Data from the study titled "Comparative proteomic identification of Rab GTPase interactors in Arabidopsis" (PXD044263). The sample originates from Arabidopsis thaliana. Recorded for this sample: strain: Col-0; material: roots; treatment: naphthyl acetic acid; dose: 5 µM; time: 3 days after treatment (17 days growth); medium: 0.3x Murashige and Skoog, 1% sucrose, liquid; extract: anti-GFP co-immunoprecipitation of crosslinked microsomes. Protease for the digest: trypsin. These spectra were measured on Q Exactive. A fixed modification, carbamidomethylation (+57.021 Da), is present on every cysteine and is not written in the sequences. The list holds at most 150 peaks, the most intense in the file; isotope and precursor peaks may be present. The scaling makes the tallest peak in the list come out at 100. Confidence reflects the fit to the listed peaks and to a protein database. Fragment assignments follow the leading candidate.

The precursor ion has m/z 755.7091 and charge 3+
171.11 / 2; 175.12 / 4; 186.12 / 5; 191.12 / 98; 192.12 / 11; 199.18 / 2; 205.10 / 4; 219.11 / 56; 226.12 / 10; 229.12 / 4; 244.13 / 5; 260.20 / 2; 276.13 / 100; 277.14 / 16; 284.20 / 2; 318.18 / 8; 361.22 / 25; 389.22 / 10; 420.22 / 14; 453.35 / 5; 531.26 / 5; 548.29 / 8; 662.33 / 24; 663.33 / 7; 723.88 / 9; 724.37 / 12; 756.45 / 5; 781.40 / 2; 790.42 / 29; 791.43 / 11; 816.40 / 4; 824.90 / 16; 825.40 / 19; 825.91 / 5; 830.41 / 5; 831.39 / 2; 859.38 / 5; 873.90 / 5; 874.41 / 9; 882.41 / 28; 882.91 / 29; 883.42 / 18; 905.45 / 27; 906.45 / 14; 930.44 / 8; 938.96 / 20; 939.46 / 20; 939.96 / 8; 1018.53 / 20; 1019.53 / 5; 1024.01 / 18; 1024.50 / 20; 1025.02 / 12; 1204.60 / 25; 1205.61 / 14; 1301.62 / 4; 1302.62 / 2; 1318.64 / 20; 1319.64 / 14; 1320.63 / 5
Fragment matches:
ion	m/z
b(3)	276.13
a(2)	191.12
b(2)	219.11
y(6)	790.42
y(15)++ isotope	882.91
y(15)++	882.41
y(7)	905.45
y(10)	1204.60
a(4)	361.22
y(5)	662.33
y(8)	1018.53
y(16)++	938.96
y(11)	1318.64
y(16)++ isotope	939.46
y(14)++ isotope	825.40
y(15)++ 2nd isotope	883.42
y(18)++	1024.01
b(3) isotope	277.14
y(14)++	824.90
y(3)	420.22
y(10) isotope	1205.61
y(7) isotope	906.45
y(11) isotope	1319.64
y(6) isotope	791.43
a(2) isotope	192.12
b(4)	389.22
y(15)-NH3++ isotope	874.41
y(12)++	723.88
internal FGL	318.18
y(16)++ 2nd isotope	939.96
b(9)-NH3	930.44
y(4)	548.29
y(5) isotope	663.33
y(15)-NH3++	873.90
internal DK	244.13
b(10)++	531.26
y(8) isotope	1019.53
y(14)++ 2nd isotope	825.91
y(14)-NH3++	816.40
internal FG	205.10
y(11)-NH3	1301.62
internal ID	229.12
internal GL	171.11
y(11)-NH3 isotope	1302.62
y(2)	260.20
internal GLI	284.20
y(13)++	781.40
Proposed sequence: AFGLIDSDKNGEIDKNQCIK - 0.99
Molecular formula: C96H157N27O34S | Calculated mass: 2264.1107 Da | Bonds covered: 16 of 19 | Order not fixed by the main ion series: A1-F2, G11-E12, I19-K20